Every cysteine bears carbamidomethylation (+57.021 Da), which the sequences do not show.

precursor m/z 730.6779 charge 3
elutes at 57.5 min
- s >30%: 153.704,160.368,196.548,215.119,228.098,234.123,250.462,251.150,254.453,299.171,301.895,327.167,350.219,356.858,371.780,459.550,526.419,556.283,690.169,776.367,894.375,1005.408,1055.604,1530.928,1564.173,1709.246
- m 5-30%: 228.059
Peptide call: LHVSGFTDGGAGDSLGYHSGQK
Confidence: 0.60
Neutral mass: 2189.012 Da
Fragment ions:
b2	251.15
b3	350.22
y5	556.28
y7	776.37

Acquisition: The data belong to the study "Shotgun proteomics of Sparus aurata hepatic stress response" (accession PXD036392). Species of origin: Sparus aurata. The enzyme used for digestion was trypsin. For these measurements the instrument was Q Exactive.